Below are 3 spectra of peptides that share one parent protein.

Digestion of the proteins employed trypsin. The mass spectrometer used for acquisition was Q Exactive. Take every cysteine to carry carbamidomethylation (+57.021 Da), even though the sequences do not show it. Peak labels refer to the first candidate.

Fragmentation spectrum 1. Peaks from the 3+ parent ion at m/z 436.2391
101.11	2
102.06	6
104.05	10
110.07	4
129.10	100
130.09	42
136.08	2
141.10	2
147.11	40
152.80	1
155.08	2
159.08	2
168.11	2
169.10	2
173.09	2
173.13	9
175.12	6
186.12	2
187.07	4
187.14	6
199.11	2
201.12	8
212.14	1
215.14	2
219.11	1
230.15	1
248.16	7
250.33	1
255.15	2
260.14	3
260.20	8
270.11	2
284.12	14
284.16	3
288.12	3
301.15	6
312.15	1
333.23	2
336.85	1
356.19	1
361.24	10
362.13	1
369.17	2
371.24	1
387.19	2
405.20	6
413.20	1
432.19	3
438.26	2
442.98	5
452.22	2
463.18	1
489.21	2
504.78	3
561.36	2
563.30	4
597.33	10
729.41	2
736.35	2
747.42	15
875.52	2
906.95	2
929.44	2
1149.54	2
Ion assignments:
101.11,a1
102.06,E immonium
104.05,M immonium
129.10,y1-18
130.09,y1-17
147.11,y1
159.08,internal GE-28
168.11,b2-18
169.10,b2-17
173.13,internal TV-28
186.12,b2
187.07,internal GE
187.14,internal TI-28
201.12,internal TV
215.14,internal TI
260.14,internal MK
260.20,y2
270.11,internal GET-18
284.12,b3-17
288.12,internal GET
301.15,b3
361.24,y3
387.19,internal GETV
432.19,b4
438.26,y8(2+)
561.36,y5
729.41,y7-18
747.42,y7
875.52,y8
929.44,b9-17
Leading candidate: KGDMKGETVTIK, 99%

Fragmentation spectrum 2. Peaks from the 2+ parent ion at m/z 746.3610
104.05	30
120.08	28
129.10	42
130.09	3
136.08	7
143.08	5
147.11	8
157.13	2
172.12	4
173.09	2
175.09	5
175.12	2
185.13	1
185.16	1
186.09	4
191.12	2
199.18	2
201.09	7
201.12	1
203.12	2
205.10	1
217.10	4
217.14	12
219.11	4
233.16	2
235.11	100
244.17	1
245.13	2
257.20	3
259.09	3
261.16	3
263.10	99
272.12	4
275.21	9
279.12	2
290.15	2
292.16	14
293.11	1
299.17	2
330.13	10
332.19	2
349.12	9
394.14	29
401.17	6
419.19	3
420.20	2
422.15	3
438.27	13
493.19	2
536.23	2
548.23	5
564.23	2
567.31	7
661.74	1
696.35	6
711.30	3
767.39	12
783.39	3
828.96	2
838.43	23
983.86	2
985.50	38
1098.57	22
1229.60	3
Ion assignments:
104.05,M immonium
120.08,F immonium
129.10,y1-18
130.09,y1-17
136.08,Y immonium
143.08,internal AA
147.11,y1
173.09,internal AE-28
191.12,internal FA-28
201.09,internal AE
217.14,internal ML-28
219.11,internal FA
233.16,internal LF-28
235.11,a2
245.13,internal ML
257.20,y2-18
259.09,internal EE
261.16,internal LF
263.10,b2
272.12,internal AAE
275.21,y2
279.12,internal FM
290.15,internal FAA
292.16,internal YK
293.11,internal EY
330.13,internal AEE
332.19,internal LFA
394.14,b3
401.17,internal AAEE
419.19,internal FAAE
422.15,internal EEY
438.27,y3
493.19,internal AEEY
567.31,y4
696.35,y5
767.39,y6
838.43,y7
985.50,y8
1098.57,y9
Leading candidate: DFMLFAAEEYKK, 99%

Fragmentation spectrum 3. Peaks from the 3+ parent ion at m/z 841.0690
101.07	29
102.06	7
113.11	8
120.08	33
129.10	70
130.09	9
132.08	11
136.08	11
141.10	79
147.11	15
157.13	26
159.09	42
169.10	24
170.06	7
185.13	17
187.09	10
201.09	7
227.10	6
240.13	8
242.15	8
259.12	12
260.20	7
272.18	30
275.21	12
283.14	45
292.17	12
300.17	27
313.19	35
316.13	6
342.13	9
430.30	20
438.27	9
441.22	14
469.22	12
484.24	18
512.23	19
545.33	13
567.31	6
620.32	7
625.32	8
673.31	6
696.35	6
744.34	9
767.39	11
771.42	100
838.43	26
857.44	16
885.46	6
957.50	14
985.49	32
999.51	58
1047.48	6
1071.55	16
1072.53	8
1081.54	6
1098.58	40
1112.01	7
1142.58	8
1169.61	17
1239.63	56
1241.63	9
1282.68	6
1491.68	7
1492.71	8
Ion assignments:
102.06,E immonium
120.08,F immonium
129.10,y1-18
130.09,y1-17
136.08,Y immonium
147.11,y1
159.09,W immonium
272.18,a2
275.21,y2
300.17,b2
438.27,y3
567.31,y4
696.35,y5
767.39,y6
838.43,y7
985.49,y8
1081.54,y9-17
1098.58,y9
Leading candidate: IWESEGAEKDFMLFAAEEYKK, 95%

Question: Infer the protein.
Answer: Maltodextrin-binding protein (HMPREF9195_02129, A0AA87NKD9, Treponema medium).

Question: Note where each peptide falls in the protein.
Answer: KGDMKGETVTIK (30-41), IWESEGAEKDFMLFAAEEYKK (42-62), DFMLFAAEEYKK (51-62).

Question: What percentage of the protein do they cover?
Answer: In residues: 33 of 405, or 8%.